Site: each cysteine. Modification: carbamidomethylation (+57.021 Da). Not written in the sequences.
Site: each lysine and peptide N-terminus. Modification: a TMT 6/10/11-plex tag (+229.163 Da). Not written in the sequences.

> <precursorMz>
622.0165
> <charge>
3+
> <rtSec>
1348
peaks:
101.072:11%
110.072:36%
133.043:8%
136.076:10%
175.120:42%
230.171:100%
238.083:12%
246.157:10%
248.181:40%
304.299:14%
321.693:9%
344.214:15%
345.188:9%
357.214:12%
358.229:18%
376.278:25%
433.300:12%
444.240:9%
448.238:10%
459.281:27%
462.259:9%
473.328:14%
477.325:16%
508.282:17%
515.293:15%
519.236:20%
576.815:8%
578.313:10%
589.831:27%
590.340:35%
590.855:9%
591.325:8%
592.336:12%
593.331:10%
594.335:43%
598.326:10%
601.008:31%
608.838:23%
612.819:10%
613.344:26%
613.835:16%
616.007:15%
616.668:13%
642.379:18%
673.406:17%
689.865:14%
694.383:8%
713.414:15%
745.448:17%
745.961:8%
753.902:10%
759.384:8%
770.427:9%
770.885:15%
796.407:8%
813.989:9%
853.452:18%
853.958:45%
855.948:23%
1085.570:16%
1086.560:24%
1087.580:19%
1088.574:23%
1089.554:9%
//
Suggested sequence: QQQVFQKPCSR, fairly high
Chemical formula: C75[13C]8H136N22[15N]2O22S
Calculated monoisotopic mass: 1863.0191 Da
Error: +4.6 ppm
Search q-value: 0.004
Taxon: Rattus norvegicus
Measured neutral mass: 1863.028 Da
Assignments: y1+ +R = 175.120, y4+ +PCS = 519.236, y10++ = 753.902, b1+ +Q = 358.229, b4+ +QQV = 713.414, b7++ +FQK = 673.406, p-H2O+++ = 616.007, imm Q = 101.072, imm C(cam) = 133.043, tag ion = 230.171

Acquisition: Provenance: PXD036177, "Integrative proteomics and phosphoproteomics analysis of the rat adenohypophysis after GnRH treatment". Source species: Rattus norvegicus. Conditions of this sample: material: adenohypophysis; multiplexed conditions: negative control and GnRH (gonadorelin) treated. The sample was digested using trypsin. Acquisition details: instrument Q Exactive HF, fragmentation HCD.